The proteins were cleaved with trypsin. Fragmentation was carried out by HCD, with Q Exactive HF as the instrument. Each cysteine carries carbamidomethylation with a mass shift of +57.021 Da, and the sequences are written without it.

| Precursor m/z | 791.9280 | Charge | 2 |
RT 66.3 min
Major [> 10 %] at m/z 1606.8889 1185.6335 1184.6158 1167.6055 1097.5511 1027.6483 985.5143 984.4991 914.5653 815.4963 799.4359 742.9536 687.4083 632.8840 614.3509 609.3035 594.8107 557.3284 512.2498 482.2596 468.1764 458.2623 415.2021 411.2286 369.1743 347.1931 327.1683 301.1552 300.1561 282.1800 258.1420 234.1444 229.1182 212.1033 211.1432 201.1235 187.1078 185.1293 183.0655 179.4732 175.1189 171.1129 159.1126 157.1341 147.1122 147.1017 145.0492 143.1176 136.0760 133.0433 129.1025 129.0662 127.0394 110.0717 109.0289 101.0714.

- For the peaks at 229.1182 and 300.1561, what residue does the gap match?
  Observed difference: 71.0379. Matching residue: alanine (A). Residue mass: 71.0371.

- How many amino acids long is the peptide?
  The peptide is 16 residues long.

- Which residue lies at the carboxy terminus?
  Lysine, symbol K.

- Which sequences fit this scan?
  VEAVSLGQGQGPIAEK
Assignment confidence: 99%

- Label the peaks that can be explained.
  immonium Q (101.0714); y1-H2O (129.1025); y1 (147.1122); a2 (201.1235); b2 (229.1182); y2-H2O (258.1420); internal PIA (282.1800); b3 (300.1561); y3 (347.1931); y5 (557.3284); y6 (614.3509); y8 (799.4359); y10 (984.4991); y12-NH3 (1167.6055); y12 (1184.6158)

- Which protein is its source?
  Uncharacterized protein (CHLRE_12g555950v5, A0A2K3D5V4), residues 4085 to 4100.

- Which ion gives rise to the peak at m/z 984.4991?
  At m/z 984.4991: y10, corresponding to the last 10 residues (GQGQGPIAEK), charge 1+.